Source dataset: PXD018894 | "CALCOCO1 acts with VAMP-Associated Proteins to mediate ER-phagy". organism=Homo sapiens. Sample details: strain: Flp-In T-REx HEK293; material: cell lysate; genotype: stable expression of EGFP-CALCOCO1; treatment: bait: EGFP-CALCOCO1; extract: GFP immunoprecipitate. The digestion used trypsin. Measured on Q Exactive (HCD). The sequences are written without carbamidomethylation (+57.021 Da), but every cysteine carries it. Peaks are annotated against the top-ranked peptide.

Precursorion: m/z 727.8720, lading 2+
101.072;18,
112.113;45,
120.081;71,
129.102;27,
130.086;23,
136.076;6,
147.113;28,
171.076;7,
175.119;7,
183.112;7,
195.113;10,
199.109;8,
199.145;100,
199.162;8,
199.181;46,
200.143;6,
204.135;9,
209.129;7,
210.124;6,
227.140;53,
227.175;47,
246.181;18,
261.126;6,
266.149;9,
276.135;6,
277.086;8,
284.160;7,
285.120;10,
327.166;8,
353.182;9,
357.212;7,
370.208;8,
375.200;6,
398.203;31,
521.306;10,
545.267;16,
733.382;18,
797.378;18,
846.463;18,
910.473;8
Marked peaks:
101.072: imm. Q
112.113: a1+
120.081: imm. F
129.102: y1-H2O+
130.086: y1-NH3+
147.113: y1+
199.145: a2+
209.129: b2-H2O+
227.140: b2+
246.181: y2+
261.126: LM(+15.99) internal
266.149: b3-H2O+
276.135: FQ internal
277.086: M(+15.99)E internal
284.160: b3+
357.212: y3-NH3+
370.208: a4+
375.200: NFL internal
398.203: b4+
521.306: y4+
545.267: b5+
733.382: y6-CH4SO+
797.378: y6+
910.473: y7+
Top candidate: (+26.02)-ISGNFLM(+15.99)EFQVK 90%
Mods: an acetaldehyde adduct on the N-terminus and oxidation on M7; Calculated mass: 1453.7275 Da; Precursor mass error: +1.3 ppm; Source protein: Poly(A) RNA polymerase, mitochondrial (MTPAP, Q9NVV4); Taxon: Homo sapiens